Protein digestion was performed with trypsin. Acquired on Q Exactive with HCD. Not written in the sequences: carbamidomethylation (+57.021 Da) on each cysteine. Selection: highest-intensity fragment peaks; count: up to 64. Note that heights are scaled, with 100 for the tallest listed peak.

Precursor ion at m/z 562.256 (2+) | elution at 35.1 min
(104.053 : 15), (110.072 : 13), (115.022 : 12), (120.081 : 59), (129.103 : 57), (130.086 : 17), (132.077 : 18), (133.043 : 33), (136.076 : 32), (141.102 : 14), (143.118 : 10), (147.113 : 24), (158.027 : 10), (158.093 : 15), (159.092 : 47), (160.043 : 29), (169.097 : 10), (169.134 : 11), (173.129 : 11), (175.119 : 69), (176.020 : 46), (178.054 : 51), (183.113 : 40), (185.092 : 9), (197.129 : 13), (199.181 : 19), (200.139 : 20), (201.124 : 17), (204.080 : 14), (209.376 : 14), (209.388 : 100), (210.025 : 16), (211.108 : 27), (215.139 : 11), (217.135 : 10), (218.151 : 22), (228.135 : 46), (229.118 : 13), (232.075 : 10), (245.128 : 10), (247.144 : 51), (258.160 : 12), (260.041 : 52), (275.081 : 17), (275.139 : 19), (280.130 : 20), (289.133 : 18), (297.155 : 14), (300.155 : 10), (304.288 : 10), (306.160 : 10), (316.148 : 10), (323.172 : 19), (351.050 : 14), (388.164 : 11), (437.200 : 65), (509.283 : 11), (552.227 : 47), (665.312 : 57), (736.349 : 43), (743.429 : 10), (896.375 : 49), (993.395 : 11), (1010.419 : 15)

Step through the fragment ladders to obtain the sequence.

The neutral mass of the precursor (m/z 562.256, 2+) is 1122.497 Da.

y series read C-terminus first; origin at water plus a proton (19.018):
y1 175.119: +156.101 = R
y2 306.160: +131.041 = M
y3 437.200: +131.040 = M
y4 552.227: +115.027 = D
y5 665.312: +113.085 = L/I
y6 736.349: +71.037 = A
y7 896.375: +160.026 = C(+57.02)
y8 1010.419: +114.044 = N
The gap from the last y ion to the whole peptide (MH+) is 113.09, which corresponds to L/I

b ions: N-terminus first, starting mass one proton (1.007):
b2 228.135: +227.128 = a mass that would fit A + R, or L/I + N, or Q + V
b3 388.164: +160.029 = C(+57.02)

The peptide matched here is LNCALDMMR; its mass is calculated as 1122.498 Da. The ladders do not distinguish L from I.

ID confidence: 99%
Peaks accounted for:
Imm-M 104.05
Imm-C(cam) 133.04
y1-NH3 158.09
y1 175.12
a2 200.14
b2-NH3 211.11
b2 228.14
y2-NH3 289.13
int ALD 300.16
y2 306.16
b3 388.16
y3 437.20
y4 552.23
y5 665.31
y6 736.35
y7 896.38
y8-NH3 993.40
y8 1010.42